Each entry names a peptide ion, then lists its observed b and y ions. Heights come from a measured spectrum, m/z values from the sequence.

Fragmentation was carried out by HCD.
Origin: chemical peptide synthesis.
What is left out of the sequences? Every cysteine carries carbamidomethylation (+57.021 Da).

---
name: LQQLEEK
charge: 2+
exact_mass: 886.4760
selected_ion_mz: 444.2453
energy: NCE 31
mzs: [147.113,242.150,276.155,370.208,405.198,518.282,646.341,774.399]
intensities: [0.54,0.80,0.43,0.14,0.27,0.41,1.00,0.48]
ion: ["y1+","b2+","y2+","b3+","y3+","y4+","y5+","y6+"]

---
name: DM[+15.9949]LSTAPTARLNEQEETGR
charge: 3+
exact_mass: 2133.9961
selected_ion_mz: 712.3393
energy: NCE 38
mzs: [175.119,232.140,263.070,333.188,376.154,462.231,463.186,591.273,616.305,651.823,702.347,719.332,750.874,786.392,836.916,848.374,880.432,936.974,962.417,1075.501]
intensities: [0.12,0.03,1.00,0.22,0.15,0.12,0.03,0.05,0.01,0.04,0.04,0.11,0.71,0.32,0.51,0.06,0.94,0.49,0.11,0.10]
ion: ["y1+","y2+","b2+","y3+","b3+","y4+","b4+","y5+","y10++","y11++","y12++","y6+","y13++","y14++","y15++","y7+","y16++","y17++","y8+","y9+"]

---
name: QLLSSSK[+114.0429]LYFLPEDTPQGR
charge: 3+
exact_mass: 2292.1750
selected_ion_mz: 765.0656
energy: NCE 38
mzs: [175.119,232.140,242.150,355.234,360.199,442.266,450.215,457.252,529.298,558.299,580.291,673.326,802.369,858.468,899.422,971.552,1012.506,1159.574,1322.638,1435.722]
intensities: [0.07,0.03,0.12,0.08,0.01,0.01,0.12,0.19,0.01,0.51,0.01,0.24,0.17,0.01,1.00,0.02,0.13,0.10,0.08,0.03]
ion: ["y1+","y2+","b2+","b3+","y3+","b4+","y8++","y4+","b5+","y5+","y10++","y6+","y7+","b7+","y8+","b8+","y9+","y10+","y11+","y12+"]